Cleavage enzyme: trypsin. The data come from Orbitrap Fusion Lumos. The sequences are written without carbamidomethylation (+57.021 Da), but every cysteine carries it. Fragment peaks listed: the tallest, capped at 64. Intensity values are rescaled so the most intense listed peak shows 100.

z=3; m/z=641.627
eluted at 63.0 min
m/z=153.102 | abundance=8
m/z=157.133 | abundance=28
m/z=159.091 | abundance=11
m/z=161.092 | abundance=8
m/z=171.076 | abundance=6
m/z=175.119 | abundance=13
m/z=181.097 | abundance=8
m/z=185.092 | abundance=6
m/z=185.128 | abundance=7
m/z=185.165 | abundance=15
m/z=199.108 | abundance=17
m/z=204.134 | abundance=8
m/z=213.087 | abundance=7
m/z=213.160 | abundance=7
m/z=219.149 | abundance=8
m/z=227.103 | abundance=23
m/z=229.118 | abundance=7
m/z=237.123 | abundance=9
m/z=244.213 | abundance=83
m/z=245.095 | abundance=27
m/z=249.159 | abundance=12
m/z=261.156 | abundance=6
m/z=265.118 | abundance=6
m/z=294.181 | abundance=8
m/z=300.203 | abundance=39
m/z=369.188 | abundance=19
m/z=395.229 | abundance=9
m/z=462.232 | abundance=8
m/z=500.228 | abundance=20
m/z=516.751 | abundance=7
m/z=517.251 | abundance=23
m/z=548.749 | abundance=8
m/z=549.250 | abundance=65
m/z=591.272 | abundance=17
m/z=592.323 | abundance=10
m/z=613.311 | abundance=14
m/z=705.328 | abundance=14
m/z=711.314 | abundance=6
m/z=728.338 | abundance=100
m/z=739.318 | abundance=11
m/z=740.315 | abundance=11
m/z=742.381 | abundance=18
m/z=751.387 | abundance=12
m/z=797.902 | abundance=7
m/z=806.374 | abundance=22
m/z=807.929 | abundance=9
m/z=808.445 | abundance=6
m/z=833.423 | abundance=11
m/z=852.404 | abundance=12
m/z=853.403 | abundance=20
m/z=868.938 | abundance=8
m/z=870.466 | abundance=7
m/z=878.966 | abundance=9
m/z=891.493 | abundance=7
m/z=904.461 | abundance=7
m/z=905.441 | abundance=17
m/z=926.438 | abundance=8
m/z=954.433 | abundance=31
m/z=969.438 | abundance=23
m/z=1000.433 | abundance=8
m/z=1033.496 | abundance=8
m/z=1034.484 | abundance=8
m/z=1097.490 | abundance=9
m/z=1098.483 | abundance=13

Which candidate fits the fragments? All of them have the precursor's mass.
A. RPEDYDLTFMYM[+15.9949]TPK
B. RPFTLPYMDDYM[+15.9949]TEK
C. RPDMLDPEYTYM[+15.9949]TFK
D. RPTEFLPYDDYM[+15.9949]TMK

Which one? C, RPDMLDPEYTYM[+15.9949]TFK. Count of matched b and y ions: 1 for A, 1 for B, 11 for C and 0 for D.

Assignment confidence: 0.99
Interpreted peaks:
m/z 728.338: b6
m/z 954.433: b8
m/z 969.438: y7
m/z 806.374: y6
m/z 500.228: b4
m/z 369.188: b3
m/z 742.381: y6-CH4SO
m/z 905.441: y7-CH4SO
m/z 705.328: y5
m/z 613.311: b5
m/z 1098.483: y8
m/z 395.229: y3
m/z 294.181: y2
m/z 1034.484: y8-CH4SO
m/z 926.438: a8
m/z 711.314: b6-NH3